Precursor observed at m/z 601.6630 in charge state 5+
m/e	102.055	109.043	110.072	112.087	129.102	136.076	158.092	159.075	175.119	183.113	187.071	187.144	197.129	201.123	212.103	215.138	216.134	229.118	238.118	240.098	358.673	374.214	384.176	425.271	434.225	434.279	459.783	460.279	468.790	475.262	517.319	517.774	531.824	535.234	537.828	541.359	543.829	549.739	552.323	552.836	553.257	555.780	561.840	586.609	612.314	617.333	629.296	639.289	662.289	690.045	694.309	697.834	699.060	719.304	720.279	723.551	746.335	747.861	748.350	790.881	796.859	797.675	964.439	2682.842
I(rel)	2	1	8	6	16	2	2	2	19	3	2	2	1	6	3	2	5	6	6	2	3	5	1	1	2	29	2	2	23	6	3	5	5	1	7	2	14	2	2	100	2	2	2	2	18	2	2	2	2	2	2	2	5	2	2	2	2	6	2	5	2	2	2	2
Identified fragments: {"E immonium": 102.055, "H immonium": 110.072, "R-NH3 immonium": 112.087, "y1-NH3": 158.092, "y1": 175.119, "a2": 201.123, "b2": 229.118, "y3": 374.214, "y4": 475.262, "y11^2": 612.314, "y6": 617.333, "y15-H3PO4^2": 790.881}
Candidate: IDASKNEEDEGHSNSS[+79.9663]PRHSEAATAQR selected as M+1 (moderate) / IDASKNEEDEGHS[+79.9663]NSSPRHSEAATAQR selected as M+1 (very weak) / IDASKNEEDEGHSNS[+79.9663]SPRHSEAATAQR selected as M+1 (very weak)
Same sequence; the site is what is uncertain.
Protein match: Heterogeneous nuclear ribonucleoprotein D0 (HNRNPD, Q14103) | Organism: Homo sapiens | Observed mass: 3003.279 Da (M+1 peak)

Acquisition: Sample source (organism): Homo sapiens. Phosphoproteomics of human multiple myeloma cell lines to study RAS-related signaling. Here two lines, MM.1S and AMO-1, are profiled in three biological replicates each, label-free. Sample conditions: health: multiple myeloma; strain: AMO-1; extract: phosphopeptide enrichment (Fe3+-IMAC). Digestion: trypsin. Measured on Q Exactive Plus (HCD).